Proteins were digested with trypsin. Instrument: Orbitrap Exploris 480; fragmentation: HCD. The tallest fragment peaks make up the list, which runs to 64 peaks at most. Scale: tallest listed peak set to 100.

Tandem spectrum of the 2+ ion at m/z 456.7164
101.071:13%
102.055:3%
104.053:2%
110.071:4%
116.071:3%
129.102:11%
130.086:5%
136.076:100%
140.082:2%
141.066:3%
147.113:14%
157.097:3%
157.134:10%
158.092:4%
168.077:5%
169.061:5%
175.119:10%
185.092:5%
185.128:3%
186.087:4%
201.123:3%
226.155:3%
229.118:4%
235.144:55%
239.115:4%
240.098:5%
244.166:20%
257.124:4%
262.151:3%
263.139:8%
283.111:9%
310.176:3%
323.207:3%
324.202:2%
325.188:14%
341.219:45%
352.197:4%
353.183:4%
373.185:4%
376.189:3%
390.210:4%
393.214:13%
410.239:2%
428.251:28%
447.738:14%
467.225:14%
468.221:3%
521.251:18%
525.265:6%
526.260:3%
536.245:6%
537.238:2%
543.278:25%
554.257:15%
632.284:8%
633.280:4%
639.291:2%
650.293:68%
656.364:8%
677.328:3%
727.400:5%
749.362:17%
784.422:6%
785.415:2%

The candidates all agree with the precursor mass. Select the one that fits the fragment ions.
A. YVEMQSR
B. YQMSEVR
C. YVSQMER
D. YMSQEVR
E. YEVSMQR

Option A: YVEMQSR.

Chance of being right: 0.99
Matched peaks:
y1	175.119
y2	262.151
y3	390.210
y4	521.251
y5	650.293
y6	749.362
b2	263.139
y1-NH3	158.092
y3-NH3	373.185
y5-H2O	632.284
a2	235.144
internal VE-CO	201.123
internal VE	229.118
imm(Q)	101.071
imm(E)	102.055
imm(M)	104.053
imm(Y)	136.076
Likely co-fragmented peptide: QGAIDSPPK, 2+, precursor 456.74. Ions: y1 147.113, b2 186.087, y2 244.166, b3 257.124, y3 341.219, y4 428.251, y5 543.278, y6 656.364, y7 727.400, y8 784.422